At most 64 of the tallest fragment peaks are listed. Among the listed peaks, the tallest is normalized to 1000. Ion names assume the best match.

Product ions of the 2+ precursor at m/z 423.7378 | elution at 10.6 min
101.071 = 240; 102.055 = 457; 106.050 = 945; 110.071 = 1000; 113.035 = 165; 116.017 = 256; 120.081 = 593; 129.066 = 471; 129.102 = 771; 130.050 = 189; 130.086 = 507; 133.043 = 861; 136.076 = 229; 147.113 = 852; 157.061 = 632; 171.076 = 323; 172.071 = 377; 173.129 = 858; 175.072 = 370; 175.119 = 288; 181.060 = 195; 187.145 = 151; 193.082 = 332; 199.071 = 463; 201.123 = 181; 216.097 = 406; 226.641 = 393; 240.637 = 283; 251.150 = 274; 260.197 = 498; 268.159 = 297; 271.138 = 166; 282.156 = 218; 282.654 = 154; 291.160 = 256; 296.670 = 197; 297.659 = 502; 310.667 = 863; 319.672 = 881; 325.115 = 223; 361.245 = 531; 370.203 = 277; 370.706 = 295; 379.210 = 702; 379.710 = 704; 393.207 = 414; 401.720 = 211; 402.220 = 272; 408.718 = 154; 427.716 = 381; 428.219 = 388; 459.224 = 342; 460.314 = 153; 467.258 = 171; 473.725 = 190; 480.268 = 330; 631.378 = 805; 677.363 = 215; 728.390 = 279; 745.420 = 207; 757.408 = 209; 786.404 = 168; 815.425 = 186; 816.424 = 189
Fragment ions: 129.102 (y1-H2O+); 130.086 (y1-NH3+); 147.113 (y1+); 199.071 (b2-NH3+); 216.097 (b2+); 260.197 (y2+); 361.245 (y3+); 460.314 (y4+); 631.378 (y6+); 728.390 (y7-NH3+); 745.420 (y7+)
Hits:
1) TNGNVTLK (confident, 99%)
PTMs: none
Chemical formula: C35H63N11O13
Monoisotopic mass: 845.4607 Da
Precursor mass error: +0.4 ppm
Explained intensity: 22%

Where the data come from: Taxonomy: Salmo salar. The protein sample was treated with trypsin for digestion. Spectra from Q Exactive, fragmentation method HCD.